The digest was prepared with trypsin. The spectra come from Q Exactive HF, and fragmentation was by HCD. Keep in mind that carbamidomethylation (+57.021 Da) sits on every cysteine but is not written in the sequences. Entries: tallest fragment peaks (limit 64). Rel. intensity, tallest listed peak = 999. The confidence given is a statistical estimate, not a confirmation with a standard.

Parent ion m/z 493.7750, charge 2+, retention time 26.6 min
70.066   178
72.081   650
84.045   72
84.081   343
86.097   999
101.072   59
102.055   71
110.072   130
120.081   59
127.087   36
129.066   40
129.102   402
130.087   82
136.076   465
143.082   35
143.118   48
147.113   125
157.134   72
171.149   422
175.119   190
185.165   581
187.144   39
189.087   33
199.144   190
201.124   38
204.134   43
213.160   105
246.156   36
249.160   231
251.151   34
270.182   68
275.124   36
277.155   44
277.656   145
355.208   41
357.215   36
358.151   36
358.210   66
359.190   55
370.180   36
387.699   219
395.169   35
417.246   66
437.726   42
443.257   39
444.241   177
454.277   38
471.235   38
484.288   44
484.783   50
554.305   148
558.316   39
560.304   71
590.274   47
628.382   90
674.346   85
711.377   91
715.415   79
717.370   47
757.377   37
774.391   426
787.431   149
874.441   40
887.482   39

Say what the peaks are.
86.097: imm L/I, 72.081: imm V, 185.165: a2, 136.076: imm Y, 774.391: y6, 387.699: y6 2+, 175.119: y1, 444.241: y7 2+, 554.305: y4, 277.656: y4 2+, 110.072: imm H, 213.160: b2, 84.045: imm E-H2O, 102.055: imm E, 270.182: b3, 417.246: y3, 359.190: y5 2+, 717.370: y5, 887.482: y7, 471.235: IGYH internal, 358.151: GYH internal, 251.151: HL internal

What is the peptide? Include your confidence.
VIGYHLER
How sure: confident
Competing matches: n/a

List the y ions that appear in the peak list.
y1, y3, y4, y5, y6 and y7.

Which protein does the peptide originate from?
Titin (Ttn, A2ASS6), residues 24161 to 24168.